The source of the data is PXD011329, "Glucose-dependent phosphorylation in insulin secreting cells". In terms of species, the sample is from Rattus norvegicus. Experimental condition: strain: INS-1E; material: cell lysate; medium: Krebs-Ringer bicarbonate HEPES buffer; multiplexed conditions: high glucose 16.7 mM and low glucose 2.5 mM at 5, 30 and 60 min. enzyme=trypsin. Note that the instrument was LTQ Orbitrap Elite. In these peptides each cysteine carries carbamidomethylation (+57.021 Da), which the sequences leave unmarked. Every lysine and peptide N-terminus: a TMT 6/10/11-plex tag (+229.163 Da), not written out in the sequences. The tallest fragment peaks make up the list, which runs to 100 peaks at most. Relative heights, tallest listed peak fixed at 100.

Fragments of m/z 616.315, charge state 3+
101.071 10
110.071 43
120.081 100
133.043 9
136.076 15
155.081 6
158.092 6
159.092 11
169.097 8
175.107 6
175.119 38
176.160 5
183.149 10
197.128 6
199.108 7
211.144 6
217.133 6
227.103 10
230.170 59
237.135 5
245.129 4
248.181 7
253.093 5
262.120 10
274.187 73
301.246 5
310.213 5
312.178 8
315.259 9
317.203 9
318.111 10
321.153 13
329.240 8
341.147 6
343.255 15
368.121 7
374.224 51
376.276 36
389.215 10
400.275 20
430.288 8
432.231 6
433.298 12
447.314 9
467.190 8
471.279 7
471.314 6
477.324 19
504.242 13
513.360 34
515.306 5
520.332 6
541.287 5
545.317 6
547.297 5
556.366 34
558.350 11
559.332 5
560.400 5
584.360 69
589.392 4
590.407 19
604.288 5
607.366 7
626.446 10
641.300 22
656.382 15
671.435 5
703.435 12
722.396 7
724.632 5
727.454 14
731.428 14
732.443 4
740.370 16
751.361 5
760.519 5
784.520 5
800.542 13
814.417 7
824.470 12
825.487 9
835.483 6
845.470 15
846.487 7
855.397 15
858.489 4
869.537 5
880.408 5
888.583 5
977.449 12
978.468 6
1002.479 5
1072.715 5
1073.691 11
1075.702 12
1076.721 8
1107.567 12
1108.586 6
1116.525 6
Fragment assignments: y1 175.119, y2 274.187, y3 389.215, y4 504.242, y5 641.300, y5++ 321.153, y6 740.370, y7 855.397, b1 317.203, b2 374.224, b3 471.279, b4 584.360, b5 731.428, b6 845.470, b8 1107.567, y1-NH3 158.092, a4 556.366, a5 703.435, internal-GP 155.081, internal-PL-CO 183.149, internal-PL 211.144, internal-VH 237.135, internal-HD 253.093, internal-FN 262.120, internal-HDD 368.121, internal-DVHD 467.190, Imm-H 110.071, Imm-F 120.081, whole tag 230.170
What it could be: {"SGPLFNFDVHDDVR": "99%"}
Theoretical neutral mass: 1845.9213 Da; From protein: Similar to XAP-5 protein (Predicted), isoform CRA_a (Fam50a, A6KRQ9); Position in protein: 276-289; Protein's organism: Rattus norvegicus